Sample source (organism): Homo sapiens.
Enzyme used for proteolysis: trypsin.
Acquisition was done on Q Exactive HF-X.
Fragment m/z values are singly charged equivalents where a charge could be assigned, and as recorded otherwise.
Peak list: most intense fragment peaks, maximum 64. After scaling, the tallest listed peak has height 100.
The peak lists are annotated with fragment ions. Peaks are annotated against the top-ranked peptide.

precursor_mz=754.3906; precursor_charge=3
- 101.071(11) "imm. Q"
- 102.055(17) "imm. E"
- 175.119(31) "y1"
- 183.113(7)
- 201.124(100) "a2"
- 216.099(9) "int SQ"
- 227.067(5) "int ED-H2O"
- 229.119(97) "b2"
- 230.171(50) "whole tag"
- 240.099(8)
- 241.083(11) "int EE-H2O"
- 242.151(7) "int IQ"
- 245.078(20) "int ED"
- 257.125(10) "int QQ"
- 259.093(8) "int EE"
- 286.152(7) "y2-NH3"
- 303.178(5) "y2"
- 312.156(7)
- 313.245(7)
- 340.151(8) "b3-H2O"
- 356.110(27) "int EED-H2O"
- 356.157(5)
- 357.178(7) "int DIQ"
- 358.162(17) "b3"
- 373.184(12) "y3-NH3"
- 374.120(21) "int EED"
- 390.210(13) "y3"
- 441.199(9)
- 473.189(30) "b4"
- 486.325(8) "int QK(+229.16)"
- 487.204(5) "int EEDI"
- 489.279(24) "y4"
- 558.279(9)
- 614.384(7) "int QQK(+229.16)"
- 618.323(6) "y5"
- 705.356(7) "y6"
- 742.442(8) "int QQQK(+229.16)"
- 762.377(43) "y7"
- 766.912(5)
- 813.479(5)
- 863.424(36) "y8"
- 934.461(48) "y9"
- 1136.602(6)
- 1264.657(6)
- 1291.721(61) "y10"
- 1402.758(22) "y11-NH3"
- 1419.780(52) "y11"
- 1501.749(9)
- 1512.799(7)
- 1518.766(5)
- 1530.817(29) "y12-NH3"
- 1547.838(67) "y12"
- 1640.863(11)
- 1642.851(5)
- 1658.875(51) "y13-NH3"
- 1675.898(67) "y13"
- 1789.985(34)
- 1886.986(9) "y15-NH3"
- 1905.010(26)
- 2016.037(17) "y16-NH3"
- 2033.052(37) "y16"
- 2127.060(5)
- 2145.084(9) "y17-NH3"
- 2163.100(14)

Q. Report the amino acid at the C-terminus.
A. The residue is arginine (R).

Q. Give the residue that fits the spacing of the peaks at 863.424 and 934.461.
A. The observed gap, 71.037, agrees with the residue mass of alanine (A), 71.037.

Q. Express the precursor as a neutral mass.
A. Neutral mass: 2260.150 Da; formula: (m/z − 1.00728) × 3.

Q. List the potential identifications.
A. VEEDIQQQK(+229.16)ATGSEVSQR
Chance of being right: 0.99